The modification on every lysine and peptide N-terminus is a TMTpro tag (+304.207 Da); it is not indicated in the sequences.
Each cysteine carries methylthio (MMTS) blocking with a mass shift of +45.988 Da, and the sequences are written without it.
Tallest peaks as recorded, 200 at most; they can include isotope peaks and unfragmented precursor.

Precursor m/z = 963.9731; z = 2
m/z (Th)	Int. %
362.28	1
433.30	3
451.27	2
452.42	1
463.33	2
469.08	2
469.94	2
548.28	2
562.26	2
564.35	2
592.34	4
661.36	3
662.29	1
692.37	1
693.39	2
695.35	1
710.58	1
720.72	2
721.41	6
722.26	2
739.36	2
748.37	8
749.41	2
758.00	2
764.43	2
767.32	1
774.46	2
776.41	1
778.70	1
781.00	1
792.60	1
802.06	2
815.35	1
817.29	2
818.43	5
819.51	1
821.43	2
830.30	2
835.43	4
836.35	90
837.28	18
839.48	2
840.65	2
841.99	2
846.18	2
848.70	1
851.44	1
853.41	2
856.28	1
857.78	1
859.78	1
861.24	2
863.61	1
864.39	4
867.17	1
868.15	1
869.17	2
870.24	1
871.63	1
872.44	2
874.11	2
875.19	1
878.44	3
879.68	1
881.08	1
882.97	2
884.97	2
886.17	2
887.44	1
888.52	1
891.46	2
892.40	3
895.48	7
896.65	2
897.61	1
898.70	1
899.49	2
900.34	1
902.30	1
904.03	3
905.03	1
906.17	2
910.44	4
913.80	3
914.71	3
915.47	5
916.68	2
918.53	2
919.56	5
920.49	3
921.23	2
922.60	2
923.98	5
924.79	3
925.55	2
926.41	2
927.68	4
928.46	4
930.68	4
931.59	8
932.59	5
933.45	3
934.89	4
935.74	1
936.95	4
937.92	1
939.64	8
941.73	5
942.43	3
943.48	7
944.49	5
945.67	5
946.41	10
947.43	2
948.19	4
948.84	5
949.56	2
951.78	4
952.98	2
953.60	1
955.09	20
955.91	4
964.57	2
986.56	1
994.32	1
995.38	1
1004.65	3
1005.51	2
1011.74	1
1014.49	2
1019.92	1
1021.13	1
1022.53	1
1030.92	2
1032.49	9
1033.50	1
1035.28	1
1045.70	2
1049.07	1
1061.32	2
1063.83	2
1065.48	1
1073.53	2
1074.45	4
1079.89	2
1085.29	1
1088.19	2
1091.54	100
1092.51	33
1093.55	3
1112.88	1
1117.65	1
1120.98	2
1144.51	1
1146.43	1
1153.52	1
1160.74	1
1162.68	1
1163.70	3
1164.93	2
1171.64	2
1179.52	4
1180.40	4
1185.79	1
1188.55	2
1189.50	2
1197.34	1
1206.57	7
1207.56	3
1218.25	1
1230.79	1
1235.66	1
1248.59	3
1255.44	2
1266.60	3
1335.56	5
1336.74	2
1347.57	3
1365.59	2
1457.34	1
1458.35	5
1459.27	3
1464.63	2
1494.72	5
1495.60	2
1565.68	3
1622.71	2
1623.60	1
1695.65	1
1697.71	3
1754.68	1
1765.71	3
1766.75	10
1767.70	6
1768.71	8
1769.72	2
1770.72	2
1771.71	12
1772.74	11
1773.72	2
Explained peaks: 433.30: y4, 661.36: y6, 748.37: y7, 895.48: y8, 1091.54: y10, 1206.57: y11, 1335.56: y12, 1464.63: y13, 1565.68: y14, 592.34: b3, 721.41: b4, 836.35: b5, 933.45: b6, 1032.49: b7, 1179.52: b8, 1266.60: b9, 1494.72: b11, 878.44: y8-NH3, 1074.45: y10-NH3, 818.43: b5-H2O, 915.47: b6-H2O, 1248.59: b9-H2O, 1347.57: b10-H2O, 693.39: a4, 955.09: precursor-H2O++, 662.29: y6 isotope, 722.26: b4 isotope, 749.41: y7 isotope, 819.51: b5-H2O isotope, 837.28: b5 isotope, 896.65: y8 isotope, 1033.50: b7 isotope, 1092.51: y10 isotope, 1180.40: b8 isotope, 1207.56: y11 isotope, 1336.74: y12 isotope, 1495.60: b11 isotope
Peptide candidates: {"GTEEDPVFSVENSGR": "99%"}
Modifications: only the fixed ones
Chemical formula: C75[13C]7H128N20[15N]2O31
Monoisotopic mass: 1925.9291 Da
Error: +1.3 ppm
Share of listed intensity explained: 49%
Cleavages seen: 10 of 14
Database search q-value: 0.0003
Precursor neutral mass: 1925.932 Da

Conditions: The material is from Homo sapiens. Sample conditions: strain: neuroblastoma cell line expressing inducible ALK-BirA*; material: cells; extract: streptavidin pull-down of biotinylated proteins. The protease used was trypsin. Note that the data were acquired on Orbitrap Fusion Lumos with CID fragmentation. The fragment scans are low resolution (about ±0.5 m/z).